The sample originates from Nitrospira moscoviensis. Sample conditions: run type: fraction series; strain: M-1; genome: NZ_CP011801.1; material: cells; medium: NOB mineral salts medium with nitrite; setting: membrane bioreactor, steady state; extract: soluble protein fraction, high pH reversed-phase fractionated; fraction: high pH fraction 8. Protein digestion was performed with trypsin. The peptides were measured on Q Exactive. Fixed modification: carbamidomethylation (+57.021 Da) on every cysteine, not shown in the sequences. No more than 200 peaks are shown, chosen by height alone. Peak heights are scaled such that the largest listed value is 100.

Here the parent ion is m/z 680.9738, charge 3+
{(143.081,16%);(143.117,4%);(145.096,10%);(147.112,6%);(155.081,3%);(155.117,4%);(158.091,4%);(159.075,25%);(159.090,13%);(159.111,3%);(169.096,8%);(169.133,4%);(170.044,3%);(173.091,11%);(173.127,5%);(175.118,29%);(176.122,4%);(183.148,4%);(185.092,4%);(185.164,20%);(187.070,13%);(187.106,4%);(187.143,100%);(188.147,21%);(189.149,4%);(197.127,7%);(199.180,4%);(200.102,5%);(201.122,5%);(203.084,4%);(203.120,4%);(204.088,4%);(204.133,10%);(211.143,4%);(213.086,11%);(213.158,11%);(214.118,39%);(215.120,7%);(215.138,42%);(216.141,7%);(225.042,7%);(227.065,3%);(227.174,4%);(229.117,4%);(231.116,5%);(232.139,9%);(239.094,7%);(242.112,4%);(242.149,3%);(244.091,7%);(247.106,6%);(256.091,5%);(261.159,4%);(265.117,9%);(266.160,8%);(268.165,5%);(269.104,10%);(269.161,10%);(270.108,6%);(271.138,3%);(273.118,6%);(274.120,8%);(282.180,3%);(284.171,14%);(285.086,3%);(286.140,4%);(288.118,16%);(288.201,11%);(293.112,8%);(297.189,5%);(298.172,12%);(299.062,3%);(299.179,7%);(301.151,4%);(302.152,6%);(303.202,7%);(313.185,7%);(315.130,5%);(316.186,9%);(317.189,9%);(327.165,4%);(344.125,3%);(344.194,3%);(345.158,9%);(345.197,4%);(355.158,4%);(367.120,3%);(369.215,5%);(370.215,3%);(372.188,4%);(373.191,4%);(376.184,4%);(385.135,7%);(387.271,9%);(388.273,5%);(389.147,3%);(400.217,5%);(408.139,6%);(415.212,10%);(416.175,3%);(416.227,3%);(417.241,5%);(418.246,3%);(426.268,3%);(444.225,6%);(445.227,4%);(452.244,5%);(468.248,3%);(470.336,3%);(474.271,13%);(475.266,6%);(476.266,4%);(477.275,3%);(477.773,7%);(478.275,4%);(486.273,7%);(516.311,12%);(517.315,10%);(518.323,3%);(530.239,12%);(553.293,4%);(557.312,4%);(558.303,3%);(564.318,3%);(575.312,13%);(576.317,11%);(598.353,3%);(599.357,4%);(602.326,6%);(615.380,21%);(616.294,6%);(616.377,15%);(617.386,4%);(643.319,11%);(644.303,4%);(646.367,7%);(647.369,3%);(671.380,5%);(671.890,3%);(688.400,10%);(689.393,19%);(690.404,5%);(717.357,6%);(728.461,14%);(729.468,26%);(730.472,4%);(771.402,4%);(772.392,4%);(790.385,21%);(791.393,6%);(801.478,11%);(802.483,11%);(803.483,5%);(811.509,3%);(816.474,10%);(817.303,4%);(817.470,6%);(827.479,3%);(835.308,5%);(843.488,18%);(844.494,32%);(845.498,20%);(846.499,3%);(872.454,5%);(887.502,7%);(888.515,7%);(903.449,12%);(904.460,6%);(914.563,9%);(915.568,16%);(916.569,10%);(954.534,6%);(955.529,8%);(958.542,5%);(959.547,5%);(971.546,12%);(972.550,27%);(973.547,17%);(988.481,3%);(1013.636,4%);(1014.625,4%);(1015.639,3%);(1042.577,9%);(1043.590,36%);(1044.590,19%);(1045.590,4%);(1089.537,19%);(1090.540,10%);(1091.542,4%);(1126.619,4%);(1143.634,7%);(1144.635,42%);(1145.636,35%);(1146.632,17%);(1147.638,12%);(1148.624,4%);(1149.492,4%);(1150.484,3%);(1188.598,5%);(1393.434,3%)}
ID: TGEYEDGTVGEIFLDMHK [0.90]
Modified residues: none
Formula: C89H133N21O32S
Theoretical neutral mass: 2039.9146 Da
Precursor error: -7.4 ppm
Protein match: Vitamin B12-dependent ribonucleotide reductase (nrdJ, A0A0K2GCN6)
Protein's organism: Nitrospira moscoviensis
Residues whose order the peaks leave open: T1-G2, Y4-T8, G10-E11
Ions assigned: 159.075 (b2), 790.385 (y6), 1089.537 (y9), 288.118 (b3), 284.171 (y2), 530.239 (y4), 643.319 (y5), 415.212 (y3), 1090.540 (y9 iso1), 266.160 (y2-H2O), 147.112 (y1), 791.393 (y6 iso1), 452.244 (y7^2), 835.308 (b8-H2O), 1188.598 (y10), 1091.542 (y9 iso2)
Probable second peptide in the scan: AAAMVLIITGNVGK, charge 2, m/z 679.40; its peaks: 143.081 (b2), 204.133 (y2), 214.118 (b3), 303.202 (y3), 345.158 (b4), 417.241 (y4), 444.225 (b5), 557.312 (b6), 575.312 (y6), 688.400 (y7), 801.478 (y8), 914.563 (y9), 1013.636 (y10)